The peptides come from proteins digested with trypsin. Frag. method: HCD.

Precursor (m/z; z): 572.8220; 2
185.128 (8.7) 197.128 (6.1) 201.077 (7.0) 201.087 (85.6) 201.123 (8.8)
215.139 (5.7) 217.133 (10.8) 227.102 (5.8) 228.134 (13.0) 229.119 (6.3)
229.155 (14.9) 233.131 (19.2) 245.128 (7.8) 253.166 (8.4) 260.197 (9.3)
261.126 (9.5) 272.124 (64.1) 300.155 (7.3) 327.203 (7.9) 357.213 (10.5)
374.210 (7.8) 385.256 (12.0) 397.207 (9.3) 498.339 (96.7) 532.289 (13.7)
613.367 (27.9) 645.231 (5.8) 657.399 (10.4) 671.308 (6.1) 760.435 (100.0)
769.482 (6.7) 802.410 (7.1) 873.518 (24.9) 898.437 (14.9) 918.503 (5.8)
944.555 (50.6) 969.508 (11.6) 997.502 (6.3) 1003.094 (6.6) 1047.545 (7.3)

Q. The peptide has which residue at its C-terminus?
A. Leucine or isoleucine, symbol L/I.

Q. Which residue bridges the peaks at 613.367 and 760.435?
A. The separation is 147.068, consistent with phenylalanine (F) at residue mass 147.068.

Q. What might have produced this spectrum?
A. AEAIFDLRPL 99%

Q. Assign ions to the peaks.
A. 229.16 -> y2, 385.26 -> y3, 498.34 -> y4, 613.37 -> y5, 760.44 -> y6, 873.52 -> y7, 944.56 -> y8, 201.09 -> b2, 272.12 -> b3, 185.13 -> internal AI, 201.12 -> internal DL-CO, 229.12 -> internal DL, 532.29 -> internal FDLR

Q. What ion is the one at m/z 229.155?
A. Peak m/z 229.155 -> y2: the last 2 residues (PL), charge 1+.

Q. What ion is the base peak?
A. Assignment for m/z 760.435: y6, i.e. the last 6 residues (FDLRPL), charge 1+.